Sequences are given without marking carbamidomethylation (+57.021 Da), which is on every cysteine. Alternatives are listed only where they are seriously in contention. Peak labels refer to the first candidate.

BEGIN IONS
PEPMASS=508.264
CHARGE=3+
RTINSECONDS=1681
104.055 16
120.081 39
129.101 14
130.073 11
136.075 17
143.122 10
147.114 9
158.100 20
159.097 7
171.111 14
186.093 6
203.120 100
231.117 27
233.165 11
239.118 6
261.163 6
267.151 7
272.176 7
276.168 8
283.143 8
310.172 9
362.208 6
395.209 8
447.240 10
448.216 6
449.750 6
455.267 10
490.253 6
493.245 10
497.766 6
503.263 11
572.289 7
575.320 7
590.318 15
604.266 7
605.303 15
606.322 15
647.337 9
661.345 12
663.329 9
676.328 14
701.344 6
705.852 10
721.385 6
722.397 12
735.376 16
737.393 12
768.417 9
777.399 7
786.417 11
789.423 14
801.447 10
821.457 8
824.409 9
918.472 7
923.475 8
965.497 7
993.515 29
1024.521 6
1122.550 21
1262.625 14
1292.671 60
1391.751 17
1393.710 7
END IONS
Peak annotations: y1 (147.114) | y5 (590.318) | y6 (737.393) | y7 (824.409) | y8 (923.475) | y9 (1024.521) | b2 (261.163) | b3 (362.208) | b7 (786.417) | b11 (1262.625) | y1-H2O (129.101) | y10-H2O++ (572.289) | b7-H2O (768.417) | a2 (233.165) | imm F (120.081)
First choice: FITHTVSFSEINK
Reliability: very likely
Modifications: none
Formula: C70H107N17O21
Calculated monoisotopic mass: 1521.7827 Da
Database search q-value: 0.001
Neutral mass: 1521.770 Da
Residues whose order the peaks leave open: F1-I2, S9-I11

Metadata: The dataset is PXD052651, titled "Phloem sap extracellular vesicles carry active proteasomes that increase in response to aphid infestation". Species sampled: Cucumis melo var. momordica. The sample: material: phloem sap extracellular vesicles. Proteins were proteolysed with trypsin. Tandem mass spectra were obtained on TripleTOF 5600.